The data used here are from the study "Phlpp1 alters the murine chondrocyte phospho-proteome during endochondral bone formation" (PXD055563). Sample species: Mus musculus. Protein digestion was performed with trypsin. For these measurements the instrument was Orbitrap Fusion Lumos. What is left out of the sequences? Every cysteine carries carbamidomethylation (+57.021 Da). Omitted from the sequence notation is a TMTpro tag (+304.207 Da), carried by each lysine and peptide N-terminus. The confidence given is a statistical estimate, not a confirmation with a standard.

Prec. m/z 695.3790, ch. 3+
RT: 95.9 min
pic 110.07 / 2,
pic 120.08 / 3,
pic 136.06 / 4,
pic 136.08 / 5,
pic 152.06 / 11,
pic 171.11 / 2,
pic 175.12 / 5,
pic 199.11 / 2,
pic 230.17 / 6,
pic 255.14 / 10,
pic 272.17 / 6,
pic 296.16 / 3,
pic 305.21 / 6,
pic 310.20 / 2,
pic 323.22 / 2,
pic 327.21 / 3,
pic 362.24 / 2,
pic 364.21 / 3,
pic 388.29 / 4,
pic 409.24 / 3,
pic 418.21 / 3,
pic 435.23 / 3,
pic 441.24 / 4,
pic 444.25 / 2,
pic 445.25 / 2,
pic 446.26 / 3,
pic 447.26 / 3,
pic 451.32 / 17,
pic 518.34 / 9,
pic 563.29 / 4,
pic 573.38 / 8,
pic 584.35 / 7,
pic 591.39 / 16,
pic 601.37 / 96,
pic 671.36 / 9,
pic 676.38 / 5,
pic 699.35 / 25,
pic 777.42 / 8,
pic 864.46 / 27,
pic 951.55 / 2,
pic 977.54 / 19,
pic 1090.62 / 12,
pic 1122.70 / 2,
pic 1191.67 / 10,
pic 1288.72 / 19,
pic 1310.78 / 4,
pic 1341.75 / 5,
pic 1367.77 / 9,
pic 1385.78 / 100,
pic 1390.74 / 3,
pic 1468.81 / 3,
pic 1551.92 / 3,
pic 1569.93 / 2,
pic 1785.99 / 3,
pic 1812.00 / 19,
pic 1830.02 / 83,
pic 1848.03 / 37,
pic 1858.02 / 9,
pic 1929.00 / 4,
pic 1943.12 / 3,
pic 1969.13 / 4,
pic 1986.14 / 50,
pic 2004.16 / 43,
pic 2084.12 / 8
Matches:
- GRT(ph)PPTLLSTLQYPR, almost certain
Mods: phosphorylation on T3; Formula: C84[13C]7H152N23[15N]2O28P; Error: -0.0 ppm; Explained intensity: 54%; Backbone bonds with an ion: 14 of 14; Protein's organism: Mus musculus; Stretches of unproven order: none
Peak labels: 1385.78 = y12+, 601.37 = b3-H3PO4+, 864.46 = y7+, 699.35 = b3+, 977.54 = y8+, 1288.72 = y11+, 1090.62 = y9+, 1191.67 = y10+, 255.14 = y2-NH3+, 1367.77 = y12-H2O+, 518.34 = b2+, 671.36 = a3+, 777.42 = y6+, 2084.12 = precursor+, 305.21 = intact tag, 272.17 = y2+, 175.12 = y1+, 676.38 = y5+, 136.08 = Y immonium, 563.29 = y4+, 1310.78 = b10-H3PO4+, 1551.92 = b12-H3PO4+, 1390.74 = b10-H2O+, 435.23 = y3+, 1468.81 = y13-H3PO4+, 418.21 = y3-NH3+, 409.24 = int PPTL, 296.16 = int PPT, 362.24 = b1+, 1122.70 = b8-H3PO4+, 171.11 = int PT-CO, 199.11 = int PT